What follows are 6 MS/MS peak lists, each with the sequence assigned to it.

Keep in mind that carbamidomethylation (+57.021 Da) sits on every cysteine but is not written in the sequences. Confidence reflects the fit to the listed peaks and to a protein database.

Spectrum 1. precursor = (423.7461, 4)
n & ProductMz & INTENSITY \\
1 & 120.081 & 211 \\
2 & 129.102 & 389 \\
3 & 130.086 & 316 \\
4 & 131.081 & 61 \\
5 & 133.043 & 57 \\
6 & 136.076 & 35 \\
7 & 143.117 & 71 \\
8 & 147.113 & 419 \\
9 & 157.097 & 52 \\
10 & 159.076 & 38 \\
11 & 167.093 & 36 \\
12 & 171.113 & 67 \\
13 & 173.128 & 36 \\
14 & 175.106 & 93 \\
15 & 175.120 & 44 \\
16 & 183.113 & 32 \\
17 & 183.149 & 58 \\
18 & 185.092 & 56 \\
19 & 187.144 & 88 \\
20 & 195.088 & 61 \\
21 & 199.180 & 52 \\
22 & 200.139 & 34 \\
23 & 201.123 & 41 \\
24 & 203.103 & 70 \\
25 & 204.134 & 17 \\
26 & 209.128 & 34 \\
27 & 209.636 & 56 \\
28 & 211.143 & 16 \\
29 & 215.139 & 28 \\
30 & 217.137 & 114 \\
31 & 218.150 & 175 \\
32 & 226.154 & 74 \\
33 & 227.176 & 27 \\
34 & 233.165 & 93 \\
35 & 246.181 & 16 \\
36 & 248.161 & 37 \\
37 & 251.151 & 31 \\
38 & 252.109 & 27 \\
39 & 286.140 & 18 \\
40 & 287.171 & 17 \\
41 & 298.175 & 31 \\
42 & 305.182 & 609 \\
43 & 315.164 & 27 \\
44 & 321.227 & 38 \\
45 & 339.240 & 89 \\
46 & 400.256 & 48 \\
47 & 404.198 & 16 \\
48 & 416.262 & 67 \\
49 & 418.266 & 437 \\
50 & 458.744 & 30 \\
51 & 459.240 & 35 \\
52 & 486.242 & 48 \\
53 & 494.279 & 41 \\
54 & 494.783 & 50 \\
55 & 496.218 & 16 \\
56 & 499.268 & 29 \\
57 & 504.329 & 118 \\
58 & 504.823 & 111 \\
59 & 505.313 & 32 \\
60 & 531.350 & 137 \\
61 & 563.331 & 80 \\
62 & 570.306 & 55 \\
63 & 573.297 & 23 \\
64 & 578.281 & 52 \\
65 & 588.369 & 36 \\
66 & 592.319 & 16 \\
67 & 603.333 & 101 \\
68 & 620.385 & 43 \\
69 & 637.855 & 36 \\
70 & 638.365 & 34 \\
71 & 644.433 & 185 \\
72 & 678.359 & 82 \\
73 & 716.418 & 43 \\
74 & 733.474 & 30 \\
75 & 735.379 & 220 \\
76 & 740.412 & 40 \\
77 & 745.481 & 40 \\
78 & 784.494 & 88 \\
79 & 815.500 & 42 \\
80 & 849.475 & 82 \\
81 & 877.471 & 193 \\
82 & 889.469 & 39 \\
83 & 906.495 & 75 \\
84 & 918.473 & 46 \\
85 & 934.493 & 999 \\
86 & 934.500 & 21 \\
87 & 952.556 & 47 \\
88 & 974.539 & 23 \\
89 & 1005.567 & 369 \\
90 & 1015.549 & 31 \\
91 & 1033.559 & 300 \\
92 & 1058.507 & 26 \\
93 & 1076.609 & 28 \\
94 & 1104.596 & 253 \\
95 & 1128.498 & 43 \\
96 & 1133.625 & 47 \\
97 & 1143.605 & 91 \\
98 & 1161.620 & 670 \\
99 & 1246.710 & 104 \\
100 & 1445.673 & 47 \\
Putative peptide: KPICAIGHGVAGLLSAK (0.99)
PTMs: only the fixed ones
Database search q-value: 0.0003
Protein match: Glutamine amidotransferase-like class 1 domain-containing protein 1 (NEMVEDRAFT_v1g27388, A7SGS3)
Order not fixed by the main ion series: K1-P2, I6-G7
Ion assignments: 147.113 -> y1 +K, 218.150 -> y2 +A, 305.182 -> y3 +S, 418.266 -> y4 +L, 209.636 -> y4++, 531.350 -> y5 +L, 588.369 -> y6 +G, 815.500 -> y9 +GVA, 952.556 -> y10 +H, 226.154 -> b2 +KP, 339.240 -> b3 +I, 499.268 -> b4 +C, 570.306 -> b5 +A, 740.412 -> b7 +IG, 877.471 -> b8 +H, 934.493 -> b9 +G, 1033.559 -> b10 +V, 1104.596 -> b11 +A, 1161.620 -> b12 +G, 637.855 -> b13++ +L, 129.102 -> y1-H2O, 130.086 -> y1-NH3, 200.139 -> y2-H2O, 201.123 -> y2-NH3, 287.171 -> y3-H2O, 400.256 -> y4-H2O, 209.128 -> b2-NH3, 321.227 -> b3-H2O, 458.744 -> b9-H2O++, 459.240 -> b9-NH3++, 1015.549 -> b10-H2O, 1143.605 -> b12-H2O, 849.475 -> a8, 906.495 -> a9, 1005.567 -> a10, 1076.609 -> a11, 1133.625 -> a12, 131.081 -> int. SA-CO, 143.117 -> int. IG-CO, 157.097 -> int. GV, 159.076 -> int. SA, 167.093 -> int. GH-CO, 171.113 -> int. IG, 183.149 -> int. PI-CO, 195.088 -> int. GH, 199.180 -> int. LL-CO, 211.143 -> int. PI, 227.176 -> int. LL, 252.109 -> int. GHG, 133.043 -> imm(C(cam))

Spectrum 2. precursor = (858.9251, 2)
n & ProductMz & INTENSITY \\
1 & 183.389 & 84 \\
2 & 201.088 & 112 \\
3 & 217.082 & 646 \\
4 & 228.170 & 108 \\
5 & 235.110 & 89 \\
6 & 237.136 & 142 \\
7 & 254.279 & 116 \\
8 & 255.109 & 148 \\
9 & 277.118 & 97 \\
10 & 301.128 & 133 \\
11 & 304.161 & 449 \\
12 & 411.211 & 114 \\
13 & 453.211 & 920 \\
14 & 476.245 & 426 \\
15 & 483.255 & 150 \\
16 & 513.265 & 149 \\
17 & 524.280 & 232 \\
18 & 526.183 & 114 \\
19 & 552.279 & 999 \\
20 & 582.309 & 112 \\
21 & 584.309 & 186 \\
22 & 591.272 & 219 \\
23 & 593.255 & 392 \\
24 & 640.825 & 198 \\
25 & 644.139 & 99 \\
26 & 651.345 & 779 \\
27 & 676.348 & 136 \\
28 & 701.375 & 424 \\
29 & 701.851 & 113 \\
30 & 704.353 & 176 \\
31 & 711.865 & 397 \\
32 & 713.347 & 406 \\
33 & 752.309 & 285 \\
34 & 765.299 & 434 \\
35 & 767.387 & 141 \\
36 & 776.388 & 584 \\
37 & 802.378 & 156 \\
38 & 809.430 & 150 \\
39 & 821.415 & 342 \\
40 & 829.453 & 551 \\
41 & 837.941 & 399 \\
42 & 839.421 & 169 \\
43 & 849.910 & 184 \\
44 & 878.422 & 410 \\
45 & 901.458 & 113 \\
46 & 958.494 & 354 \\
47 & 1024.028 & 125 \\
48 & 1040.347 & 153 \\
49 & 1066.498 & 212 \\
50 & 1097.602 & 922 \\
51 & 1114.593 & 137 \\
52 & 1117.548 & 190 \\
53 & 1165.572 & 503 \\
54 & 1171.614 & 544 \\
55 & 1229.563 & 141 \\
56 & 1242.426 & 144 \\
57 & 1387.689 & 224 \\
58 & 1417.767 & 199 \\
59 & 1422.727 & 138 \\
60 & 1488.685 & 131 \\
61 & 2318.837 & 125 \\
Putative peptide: SEISEGGVEGAAANAQVK (0.90)
PTMs: none
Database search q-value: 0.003
Protein match: Dynactin subunit 1 (NEMVEDRAFT_v1g81224, A7RGS4)
Order not fixed by the main ion series: S1-E2, S4-E5, G7-V8, G10-K18
Ion assignments: 829.453 -> y9, 958.494 -> y10 +E, 1114.593 -> y12 +GV, 1171.614 -> y13 +G, 1387.689 -> y15 +SE, 217.082 -> b2 +SE, 228.170 -> y2-H2O, 849.910 -> p-H2O++

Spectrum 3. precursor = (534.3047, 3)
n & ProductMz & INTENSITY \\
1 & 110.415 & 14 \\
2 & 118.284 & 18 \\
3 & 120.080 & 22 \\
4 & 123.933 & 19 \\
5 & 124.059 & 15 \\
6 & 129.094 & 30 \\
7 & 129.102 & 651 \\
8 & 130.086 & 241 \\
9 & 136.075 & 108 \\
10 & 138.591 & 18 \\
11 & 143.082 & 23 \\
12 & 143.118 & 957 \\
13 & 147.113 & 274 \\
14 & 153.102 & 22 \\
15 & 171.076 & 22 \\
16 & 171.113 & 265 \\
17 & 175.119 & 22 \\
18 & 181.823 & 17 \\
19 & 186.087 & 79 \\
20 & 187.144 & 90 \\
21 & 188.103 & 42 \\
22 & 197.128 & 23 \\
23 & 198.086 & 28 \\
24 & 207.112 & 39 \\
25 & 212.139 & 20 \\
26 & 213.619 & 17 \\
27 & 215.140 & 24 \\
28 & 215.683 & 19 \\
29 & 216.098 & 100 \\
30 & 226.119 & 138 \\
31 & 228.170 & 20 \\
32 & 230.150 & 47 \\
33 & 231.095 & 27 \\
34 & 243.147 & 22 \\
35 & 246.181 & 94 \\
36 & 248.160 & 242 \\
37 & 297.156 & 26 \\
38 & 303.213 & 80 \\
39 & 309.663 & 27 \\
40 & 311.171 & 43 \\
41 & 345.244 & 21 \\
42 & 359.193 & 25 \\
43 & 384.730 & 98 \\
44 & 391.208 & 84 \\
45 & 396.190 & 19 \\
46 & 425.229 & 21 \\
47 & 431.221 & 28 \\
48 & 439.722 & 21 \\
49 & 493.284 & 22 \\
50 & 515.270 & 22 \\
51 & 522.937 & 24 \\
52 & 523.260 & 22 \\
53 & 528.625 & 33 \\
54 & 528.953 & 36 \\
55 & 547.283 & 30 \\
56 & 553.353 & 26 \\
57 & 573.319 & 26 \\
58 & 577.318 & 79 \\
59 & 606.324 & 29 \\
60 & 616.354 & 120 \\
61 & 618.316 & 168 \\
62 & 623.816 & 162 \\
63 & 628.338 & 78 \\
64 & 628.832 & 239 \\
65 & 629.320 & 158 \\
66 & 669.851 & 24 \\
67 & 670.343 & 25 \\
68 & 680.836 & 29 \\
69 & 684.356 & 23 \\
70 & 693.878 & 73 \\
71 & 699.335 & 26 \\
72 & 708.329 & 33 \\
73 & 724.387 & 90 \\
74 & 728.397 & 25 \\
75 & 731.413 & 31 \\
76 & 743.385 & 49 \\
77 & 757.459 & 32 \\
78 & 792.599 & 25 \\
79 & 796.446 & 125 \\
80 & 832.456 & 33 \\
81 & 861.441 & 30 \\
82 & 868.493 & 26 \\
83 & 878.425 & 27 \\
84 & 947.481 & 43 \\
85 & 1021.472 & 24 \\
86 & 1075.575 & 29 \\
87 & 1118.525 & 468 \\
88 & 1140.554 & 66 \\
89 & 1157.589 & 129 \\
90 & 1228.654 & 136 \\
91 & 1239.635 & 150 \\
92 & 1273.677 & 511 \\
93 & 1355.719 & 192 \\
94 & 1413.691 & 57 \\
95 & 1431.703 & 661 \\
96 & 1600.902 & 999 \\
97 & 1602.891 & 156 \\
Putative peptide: YARPKPMQGQVVVK (0.99)
PTMs: none
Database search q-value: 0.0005
Protein match: Enoyl reductase (ER) domain-containing protein (NEMVEDRAFT_v1g86996, A7RMP3)
Order not fixed by the main ion series: Y1-R3, P4-K5, P6-M7, Q8-G9
Ion assignments: 147.113 -> y1 +K, 246.181 -> y2 +V, 345.244 -> y3 +V, 757.459 -> y7, 493.284 -> y9++ +PM, 391.208 -> b3 +YAR, 616.354 -> b5 +PK, 515.270 -> b9++, 1157.589 -> b10 +Q, 628.832 -> b11++ +V, 1355.719 -> b12 +V, 129.102 -> y1-H2O, 130.086 -> y1-NH3, 228.170 -> y2-H2O, 1140.554 -> b10-NH3, 1239.635 -> b11-NH3, 669.851 -> b12-NH3++, 207.112 -> a2, 528.625 -> p-NH3+++, 1600.902 -> p, 136.075 -> imm(Y)

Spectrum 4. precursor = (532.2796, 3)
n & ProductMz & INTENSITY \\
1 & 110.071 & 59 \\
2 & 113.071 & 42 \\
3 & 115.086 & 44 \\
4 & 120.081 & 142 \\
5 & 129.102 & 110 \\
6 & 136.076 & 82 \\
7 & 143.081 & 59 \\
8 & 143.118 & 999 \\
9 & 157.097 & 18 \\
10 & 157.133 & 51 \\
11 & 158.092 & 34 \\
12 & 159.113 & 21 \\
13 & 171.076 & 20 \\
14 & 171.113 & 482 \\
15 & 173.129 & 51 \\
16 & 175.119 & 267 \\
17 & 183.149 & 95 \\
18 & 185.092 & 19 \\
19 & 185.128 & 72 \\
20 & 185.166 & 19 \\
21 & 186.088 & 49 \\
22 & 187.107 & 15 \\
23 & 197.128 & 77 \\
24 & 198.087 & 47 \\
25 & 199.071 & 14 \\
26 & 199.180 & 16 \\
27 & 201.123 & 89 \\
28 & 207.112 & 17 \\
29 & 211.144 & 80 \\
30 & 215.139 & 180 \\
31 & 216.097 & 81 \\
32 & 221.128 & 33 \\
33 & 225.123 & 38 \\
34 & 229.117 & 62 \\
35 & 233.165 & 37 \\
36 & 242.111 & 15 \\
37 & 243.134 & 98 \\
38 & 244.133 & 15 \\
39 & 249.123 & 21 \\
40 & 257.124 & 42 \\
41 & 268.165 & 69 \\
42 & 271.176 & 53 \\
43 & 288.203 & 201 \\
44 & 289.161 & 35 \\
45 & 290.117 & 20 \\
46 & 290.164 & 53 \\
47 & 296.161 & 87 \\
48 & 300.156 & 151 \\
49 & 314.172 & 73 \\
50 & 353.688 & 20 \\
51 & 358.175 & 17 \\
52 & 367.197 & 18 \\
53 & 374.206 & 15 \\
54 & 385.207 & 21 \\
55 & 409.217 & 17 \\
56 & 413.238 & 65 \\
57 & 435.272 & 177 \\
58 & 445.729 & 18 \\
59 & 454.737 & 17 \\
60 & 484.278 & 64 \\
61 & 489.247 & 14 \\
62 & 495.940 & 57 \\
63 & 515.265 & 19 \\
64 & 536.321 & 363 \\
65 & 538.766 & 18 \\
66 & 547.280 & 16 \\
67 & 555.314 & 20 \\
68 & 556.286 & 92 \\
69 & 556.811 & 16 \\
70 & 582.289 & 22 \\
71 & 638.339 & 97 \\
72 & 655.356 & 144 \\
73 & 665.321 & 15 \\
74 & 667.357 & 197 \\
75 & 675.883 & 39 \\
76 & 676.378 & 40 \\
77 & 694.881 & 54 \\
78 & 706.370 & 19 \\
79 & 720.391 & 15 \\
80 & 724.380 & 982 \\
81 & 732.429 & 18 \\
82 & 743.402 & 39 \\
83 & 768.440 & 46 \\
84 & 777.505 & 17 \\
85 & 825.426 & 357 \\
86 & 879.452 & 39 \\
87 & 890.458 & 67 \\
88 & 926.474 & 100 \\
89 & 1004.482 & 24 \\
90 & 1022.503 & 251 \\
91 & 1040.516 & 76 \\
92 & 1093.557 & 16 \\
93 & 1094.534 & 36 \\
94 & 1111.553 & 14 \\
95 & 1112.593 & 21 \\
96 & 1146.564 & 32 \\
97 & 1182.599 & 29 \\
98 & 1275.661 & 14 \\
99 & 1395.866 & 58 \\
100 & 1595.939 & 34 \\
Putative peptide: AVELAANTTGMTFIR (0.99)
PTMs: none
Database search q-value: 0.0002
Protein match: transketolase (NEMVEDRAFT_v1g162417, A7RT86)
Order not fixed by the main ion series: A1-V2
Ion assignments: 175.119 -> y1 +R, 288.203 -> y2 +I, 435.272 -> y3 +F, 536.321 -> y4 +T, 667.357 -> y5 +M, 724.380 -> y6 +G, 825.426 -> y7 +T, 926.474 -> y8 +T, 1040.516 -> y9 +N, 1111.553 -> y10 +A, 556.286 -> y10++, 1182.599 -> y11 +A, 171.113 -> b2 +AV, 300.156 -> b3 +E, 413.238 -> b4 +L, 484.278 -> b5 +A, 555.314 -> b6 +A, 158.092 -> y1-NH3, 271.176 -> y2-NH3, 706.370 -> y6-H2O, 353.688 -> y6-H2O++, 454.737 -> y8-H2O++, 1022.503 -> y9-H2O, 1093.557 -> y10-H2O, 1094.534 -> y10-NH3, 547.280 -> y10-H2O++, 143.118 -> a2, 115.086 -> int. AA-CO, 143.081 -> int. AA, 157.133 -> int. LA-CO, 185.128 -> int. LA, 186.088 -> int. AN, 198.087 -> int. NT-H2O, 201.123 -> int. VE-CO, 215.139 -> int. EL-CO, 216.097 -> int. NT, 221.128 -> int. TF-CO, 225.123 -> int. EL-H2O, 229.117 -> int. VE, 243.134 -> int. EL, 249.123 -> int. TF, 257.124 -> int. AAN, 290.117 -> int. TGM, 296.161 -> int. ELA-H2O, 314.172 -> int. ELA, 358.175 -> int. AANT, 385.207 -> int. ELAA, 120.081 -> imm(F)

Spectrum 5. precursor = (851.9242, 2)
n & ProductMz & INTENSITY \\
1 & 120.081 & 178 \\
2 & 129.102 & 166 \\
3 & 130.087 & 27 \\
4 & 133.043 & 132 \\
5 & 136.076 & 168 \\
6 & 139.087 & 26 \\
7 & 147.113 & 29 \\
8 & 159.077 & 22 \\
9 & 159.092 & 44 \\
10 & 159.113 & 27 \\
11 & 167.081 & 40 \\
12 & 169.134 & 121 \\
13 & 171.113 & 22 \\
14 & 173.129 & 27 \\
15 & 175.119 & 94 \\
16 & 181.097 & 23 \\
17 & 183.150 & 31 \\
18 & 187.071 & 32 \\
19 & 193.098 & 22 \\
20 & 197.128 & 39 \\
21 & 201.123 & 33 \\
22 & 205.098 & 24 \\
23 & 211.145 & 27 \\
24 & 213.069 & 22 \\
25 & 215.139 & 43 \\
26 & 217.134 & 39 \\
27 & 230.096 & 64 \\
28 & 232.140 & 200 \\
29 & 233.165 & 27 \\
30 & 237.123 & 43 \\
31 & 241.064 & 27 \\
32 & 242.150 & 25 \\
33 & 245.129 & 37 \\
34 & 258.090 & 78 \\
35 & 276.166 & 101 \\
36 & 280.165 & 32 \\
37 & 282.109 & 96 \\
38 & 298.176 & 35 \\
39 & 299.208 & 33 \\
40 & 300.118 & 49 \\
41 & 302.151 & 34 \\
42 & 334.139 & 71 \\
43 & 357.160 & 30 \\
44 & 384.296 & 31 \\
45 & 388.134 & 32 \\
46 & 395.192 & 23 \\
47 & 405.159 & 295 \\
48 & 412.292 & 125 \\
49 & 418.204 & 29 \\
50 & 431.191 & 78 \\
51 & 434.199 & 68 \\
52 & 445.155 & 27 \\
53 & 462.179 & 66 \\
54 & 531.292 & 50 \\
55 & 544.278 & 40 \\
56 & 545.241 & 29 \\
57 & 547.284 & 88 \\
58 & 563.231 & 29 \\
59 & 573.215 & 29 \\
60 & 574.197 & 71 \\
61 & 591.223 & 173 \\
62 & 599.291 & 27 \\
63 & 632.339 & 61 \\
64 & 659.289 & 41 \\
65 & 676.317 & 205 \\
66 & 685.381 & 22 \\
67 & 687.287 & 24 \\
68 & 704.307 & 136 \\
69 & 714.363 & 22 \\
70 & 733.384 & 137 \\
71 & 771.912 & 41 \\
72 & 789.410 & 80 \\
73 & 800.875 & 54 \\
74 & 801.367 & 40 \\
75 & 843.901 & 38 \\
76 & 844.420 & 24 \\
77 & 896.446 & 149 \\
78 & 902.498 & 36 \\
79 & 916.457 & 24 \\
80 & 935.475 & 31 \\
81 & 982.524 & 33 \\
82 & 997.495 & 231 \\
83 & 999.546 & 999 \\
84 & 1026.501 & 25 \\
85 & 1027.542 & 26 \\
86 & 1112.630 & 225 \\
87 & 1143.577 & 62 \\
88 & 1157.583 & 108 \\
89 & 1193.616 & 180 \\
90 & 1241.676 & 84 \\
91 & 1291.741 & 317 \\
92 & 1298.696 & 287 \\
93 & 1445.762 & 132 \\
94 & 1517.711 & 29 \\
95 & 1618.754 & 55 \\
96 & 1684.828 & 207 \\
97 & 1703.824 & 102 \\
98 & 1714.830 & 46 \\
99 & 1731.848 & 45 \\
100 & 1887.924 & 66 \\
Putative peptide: CPFGELPLLEISDGR (0.99)
PTMs: only the fixed ones
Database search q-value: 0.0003
Protein match: Glutathione transferase (NEMVEDRAFT_v1g192646, A7SR87)
Order not fixed by the main ion series: L9-E10, S12-D13
Ion assignments: 175.119 -> y1 +R, 232.140 -> y2 +G, 434.199 -> y4 +SD, 547.284 -> y5 +I, 789.410 -> y7 +LE, 902.498 -> y8 +L, 999.546 -> y9 +P, 1112.630 -> y10 +L, 1241.676 -> y11 +E, 1298.696 -> y12 +G, 1445.762 -> y13 +F, 771.912 -> y14++ +P, 258.090 -> b2 +CP, 405.159 -> b3 +F, 462.179 -> b4 +G, 591.223 -> b5 +E, 704.307 -> b6 +L, 801.367 -> b7 +P, 982.524 -> y9-NH3, 573.215 -> b5-H2O, 133.043 -> a1, 230.096 -> a2, 563.231 -> a5, 676.317 -> a6, 159.077 -> int. GE-CO, 173.129 -> int. IS-CO, 183.150 -> int. LP-CO, 187.071 -> int. GE, 201.123 -> int. IS, 205.098 -> int. FG, 211.145 -> int. LP, 217.134 -> int. PF-CO, 245.129 -> int. PF, 302.151 -> int. PFG, 334.139 -> int. FGE, 431.191 -> int. PFGE, 544.278 -> int. PFGEL, 120.081 -> imm(F)

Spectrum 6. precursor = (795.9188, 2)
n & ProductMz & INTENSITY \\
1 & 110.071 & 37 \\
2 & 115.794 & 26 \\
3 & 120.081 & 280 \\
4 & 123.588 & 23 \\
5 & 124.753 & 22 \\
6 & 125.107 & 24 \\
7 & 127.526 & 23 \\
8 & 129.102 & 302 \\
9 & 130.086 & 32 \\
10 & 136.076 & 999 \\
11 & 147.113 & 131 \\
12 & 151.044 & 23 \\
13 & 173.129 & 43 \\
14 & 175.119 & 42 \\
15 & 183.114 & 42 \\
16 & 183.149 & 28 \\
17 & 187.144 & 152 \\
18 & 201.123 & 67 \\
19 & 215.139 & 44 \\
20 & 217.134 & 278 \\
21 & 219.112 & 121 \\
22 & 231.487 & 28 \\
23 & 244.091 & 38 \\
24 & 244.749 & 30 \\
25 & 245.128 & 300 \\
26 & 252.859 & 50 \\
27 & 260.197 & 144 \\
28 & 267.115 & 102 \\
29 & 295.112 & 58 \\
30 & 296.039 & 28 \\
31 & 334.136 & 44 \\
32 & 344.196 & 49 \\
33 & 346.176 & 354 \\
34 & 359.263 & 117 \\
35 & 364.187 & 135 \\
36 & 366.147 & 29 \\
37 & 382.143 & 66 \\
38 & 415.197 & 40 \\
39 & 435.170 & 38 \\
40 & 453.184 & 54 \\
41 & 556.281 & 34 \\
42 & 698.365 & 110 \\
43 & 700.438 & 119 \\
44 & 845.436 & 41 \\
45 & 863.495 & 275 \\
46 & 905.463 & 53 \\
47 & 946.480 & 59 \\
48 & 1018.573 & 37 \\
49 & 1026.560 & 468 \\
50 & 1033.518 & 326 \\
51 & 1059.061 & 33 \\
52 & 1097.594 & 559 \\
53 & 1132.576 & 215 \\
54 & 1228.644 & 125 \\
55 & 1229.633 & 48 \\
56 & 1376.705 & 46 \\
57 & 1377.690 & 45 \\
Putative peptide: TIPFVSTFAAFFSR (0.95)
PTMs: none
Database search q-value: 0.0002
Protein match: transketolase (NEMVEDRAFT_v1g162417, A7RT86)
Order not fixed by the main ion series: T1-I2, P3-F4, F11-S13
Ion assignments: 175.119 -> y1 +R, 556.281 -> y4 +FFS, 698.365 -> y6 +AA, 845.436 -> y7 +F, 946.480 -> y8 +T, 1033.518 -> y9 +S, 1132.576 -> y10 +V, 1376.705 -> y12 +PF, 215.139 -> b2 +TI, 245.128 -> y2-NH3, 187.144 -> a2, 344.196 -> int. PFV, 120.081 -> imm(F)

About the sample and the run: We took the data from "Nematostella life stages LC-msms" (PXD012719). Organism: Nematostella vectensis. Proteins were proteolysed with trypsin. Instrument | Q Exactive. Note that fragments of known charge are reported as if singly charged.